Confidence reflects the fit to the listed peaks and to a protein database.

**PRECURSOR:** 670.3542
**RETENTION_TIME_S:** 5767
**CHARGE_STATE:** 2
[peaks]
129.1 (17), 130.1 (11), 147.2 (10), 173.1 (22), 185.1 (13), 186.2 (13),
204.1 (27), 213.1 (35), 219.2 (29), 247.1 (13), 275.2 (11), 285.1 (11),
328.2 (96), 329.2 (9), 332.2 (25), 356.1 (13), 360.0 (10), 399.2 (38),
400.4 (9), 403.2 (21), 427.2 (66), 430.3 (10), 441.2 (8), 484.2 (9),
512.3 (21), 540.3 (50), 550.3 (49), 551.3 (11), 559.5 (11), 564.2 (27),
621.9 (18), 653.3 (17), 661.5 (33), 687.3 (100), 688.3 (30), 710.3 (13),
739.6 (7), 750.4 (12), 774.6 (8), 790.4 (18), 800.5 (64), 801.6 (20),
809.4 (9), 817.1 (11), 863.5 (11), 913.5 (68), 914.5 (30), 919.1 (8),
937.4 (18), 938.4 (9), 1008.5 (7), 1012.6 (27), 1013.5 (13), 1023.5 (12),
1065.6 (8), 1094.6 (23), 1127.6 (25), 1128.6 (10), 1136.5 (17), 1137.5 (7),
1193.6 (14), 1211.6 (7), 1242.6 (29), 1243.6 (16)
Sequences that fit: {"VDLLVLFMM(+15.99)DK": 0.50, "VDLLVLFM(+15.99)MDK": 0.40}
Measured neutral mass: 1338.694 Da
Peaks accounted for for the first candidate: 687.3 (y5+), 328.2 (b3+), 913.5 (b8-H2O+), 800.5 (y6+ or b7+), 540.3 (y4+ or b5+), 661.5 (precursor-H2O++), 688.3 (y5+ M+1), 914.5 (b8-H2O+ M+1), 1012.6 (y8+), 653.3 (b6+), 129.1 (y1-H2O+), 1193.6 (b10+), 1013.5 (y8+ M+1), 147.2 (y1+), 441.2 (b4+)

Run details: Source species: Danio rerio. Recorded for this sample: material: extracellular vesicles. Protein cleavage by trypsin. Instrument and fragmentation method: LTQ Orbitrap, HCD. Fragment masses are of low resolution, good to about 0.5 m/z.